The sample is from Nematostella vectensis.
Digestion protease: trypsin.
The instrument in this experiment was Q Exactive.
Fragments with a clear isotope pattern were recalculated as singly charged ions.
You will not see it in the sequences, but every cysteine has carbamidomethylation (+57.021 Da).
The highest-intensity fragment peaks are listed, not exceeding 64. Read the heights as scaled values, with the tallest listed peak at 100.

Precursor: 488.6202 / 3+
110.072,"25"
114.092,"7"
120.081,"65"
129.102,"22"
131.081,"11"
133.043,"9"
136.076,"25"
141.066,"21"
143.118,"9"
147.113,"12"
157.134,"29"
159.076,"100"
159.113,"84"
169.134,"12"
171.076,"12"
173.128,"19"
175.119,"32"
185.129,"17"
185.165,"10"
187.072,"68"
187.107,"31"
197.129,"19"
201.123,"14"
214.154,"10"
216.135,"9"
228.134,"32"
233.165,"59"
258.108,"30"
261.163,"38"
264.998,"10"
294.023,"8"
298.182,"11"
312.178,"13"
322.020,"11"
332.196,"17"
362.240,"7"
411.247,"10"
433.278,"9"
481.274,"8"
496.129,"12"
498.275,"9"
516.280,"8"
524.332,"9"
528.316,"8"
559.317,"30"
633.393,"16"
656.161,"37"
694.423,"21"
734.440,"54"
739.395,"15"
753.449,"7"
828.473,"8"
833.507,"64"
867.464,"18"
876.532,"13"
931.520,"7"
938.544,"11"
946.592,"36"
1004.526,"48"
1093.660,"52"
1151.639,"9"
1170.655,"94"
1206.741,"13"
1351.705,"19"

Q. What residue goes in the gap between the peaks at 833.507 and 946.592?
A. The spacing of 113.085 matches leucine or isoleucine (L/I), whose residue mass is 113.084.

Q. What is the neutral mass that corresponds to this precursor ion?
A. By the relation M = (m/z − 1.00728) × 3, M is 1462.839 Da.

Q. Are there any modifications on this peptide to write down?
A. No.

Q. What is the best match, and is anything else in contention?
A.
1) DAAIFLVTSLASKK [99%]

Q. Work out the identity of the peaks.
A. a(2) at 159.08 | b(2) at 187.07 | Imm-F at 120.08 | y(8) at 833.51 | y(7) at 734.44 | y(10) at 1093.66 | y(9) at 946.59 | b(3) at 258.11 | y(1)-H2O at 129.10 | int. AIF at 332.20 | y(6) at 633.39 | y(11) at 1206.74 | y(1) at 147.11 | y(4) at 433.28 | y(3) at 362.24

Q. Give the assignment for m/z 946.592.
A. Ion: y(9). m/z: 946.592. Corresponds to the last 9 residues (LVTSLASKK), charge 1+.

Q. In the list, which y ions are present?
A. y1, y3, y4, y6, y7, y8, y9, y10 and y11.